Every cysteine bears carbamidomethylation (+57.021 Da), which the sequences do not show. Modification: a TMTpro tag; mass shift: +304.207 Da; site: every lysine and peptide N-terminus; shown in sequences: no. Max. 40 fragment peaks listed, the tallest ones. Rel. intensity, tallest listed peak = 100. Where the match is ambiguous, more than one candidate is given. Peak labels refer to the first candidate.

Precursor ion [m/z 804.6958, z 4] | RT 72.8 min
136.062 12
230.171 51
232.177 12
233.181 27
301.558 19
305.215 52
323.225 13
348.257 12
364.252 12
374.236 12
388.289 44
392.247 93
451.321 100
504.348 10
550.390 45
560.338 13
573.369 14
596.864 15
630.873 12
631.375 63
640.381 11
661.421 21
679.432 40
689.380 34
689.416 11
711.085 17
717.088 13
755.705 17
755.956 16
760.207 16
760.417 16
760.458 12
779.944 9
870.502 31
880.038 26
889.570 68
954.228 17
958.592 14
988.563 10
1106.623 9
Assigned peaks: 451.32 (y1 +K) | 550.39 (y2 +V) | 679.43 (y3 +E) | 889.57 (y5 +PI) | 392.25 (b1 +S) | 560.34 (b3 +PA) | 689.38 (b4 +E) | 760.42 (b5 +A) | 596.86 (b6^2 +K) | 661.42 (y3-H2O) | 958.59 (y6-H3PO4) | 880.04 (y11-H3PO4^2) | 631.38 (b7-H3PO4^2) | 779.94 (b10-H3PO4^2) | 364.25 (a1) | 504.35 (internal AK) | 305.22 (whole tag)
ID: SPAEAKS[+79.9663]PAEAKS[+79.9663]PIEVK
Conf.: 99%
Theoretical neutral mass: 3214.7398 Da
Error: +4.4 ppm
Explained intensity: 61%
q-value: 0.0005
Source protein: Neurofilament heavy polypeptide (Nefh, P19246)
Precursor neutral mass: 3214.754 Da

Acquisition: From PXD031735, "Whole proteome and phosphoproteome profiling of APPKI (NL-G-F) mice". Species: Mus musculus. Sample details: material: brain. Protease: trypsin. The fragmentation method was HCD, and the measurements were made on Q Exactive HF.